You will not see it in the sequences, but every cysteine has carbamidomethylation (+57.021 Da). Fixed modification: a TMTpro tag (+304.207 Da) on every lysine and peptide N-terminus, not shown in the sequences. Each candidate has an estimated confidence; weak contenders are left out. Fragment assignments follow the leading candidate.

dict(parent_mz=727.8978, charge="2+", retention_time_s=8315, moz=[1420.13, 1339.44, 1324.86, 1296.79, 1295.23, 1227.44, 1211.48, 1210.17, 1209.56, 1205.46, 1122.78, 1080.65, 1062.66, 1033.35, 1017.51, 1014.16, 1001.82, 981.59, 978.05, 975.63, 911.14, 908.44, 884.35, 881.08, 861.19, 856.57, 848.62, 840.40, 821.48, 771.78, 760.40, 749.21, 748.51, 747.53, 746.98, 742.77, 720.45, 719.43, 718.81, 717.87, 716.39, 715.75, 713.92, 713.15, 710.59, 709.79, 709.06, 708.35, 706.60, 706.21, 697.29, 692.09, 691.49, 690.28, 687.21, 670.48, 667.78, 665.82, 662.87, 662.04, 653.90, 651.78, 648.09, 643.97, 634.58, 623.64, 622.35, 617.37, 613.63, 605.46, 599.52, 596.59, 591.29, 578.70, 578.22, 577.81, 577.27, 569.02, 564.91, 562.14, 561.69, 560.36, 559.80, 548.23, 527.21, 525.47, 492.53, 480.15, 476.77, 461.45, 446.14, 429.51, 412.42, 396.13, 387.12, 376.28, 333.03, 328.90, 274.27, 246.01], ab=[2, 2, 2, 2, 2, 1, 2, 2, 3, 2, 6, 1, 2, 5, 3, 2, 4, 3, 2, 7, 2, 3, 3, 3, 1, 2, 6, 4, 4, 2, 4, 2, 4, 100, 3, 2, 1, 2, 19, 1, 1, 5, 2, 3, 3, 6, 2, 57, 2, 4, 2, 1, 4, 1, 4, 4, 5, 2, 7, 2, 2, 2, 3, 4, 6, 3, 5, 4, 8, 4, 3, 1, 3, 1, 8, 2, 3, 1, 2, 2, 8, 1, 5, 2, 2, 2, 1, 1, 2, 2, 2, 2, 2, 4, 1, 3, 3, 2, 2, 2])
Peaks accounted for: y6 = 708.35; y7 = 821.48; b3 = 634.58; b4 = 747.53; b6 = 975.63; b7 = 1122.78; p-H2O++ = 718.81; b4 13C = 748.51
Best hit: SEIIPMFSNL (prob. 0.98)
Modifications: only the fixed ones
Elemental formula: C60[13C]7H108N12[15N]2O19S
Calculated monoisotopic mass: 1453.7811 Da
Mass error: -0.1 ppm
Share of listed intensity explained: 44%
Source protein: Serine/threonine-protein phosphatase 2A 65 kDa regulatory subunit A alpha isoform (Ppp2r1a, Q76MZ3)
Position in protein: 203-212
Species: Mus musculus
Cleavage: one end was not made by the enzyme

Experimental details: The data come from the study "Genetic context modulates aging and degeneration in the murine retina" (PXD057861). Derived from Mus musculus. Sample details: material: retina; mixed conditions: nine mouse strains at 4, 12 and 18 months, both sexes, plus pooled carrier channel. The digestion used trypsin. Mass spectrometer Orbitrap Eclipse, fragmentation CID. Low-resolution MS/MS; allow 0.5 m/z on fragment masses.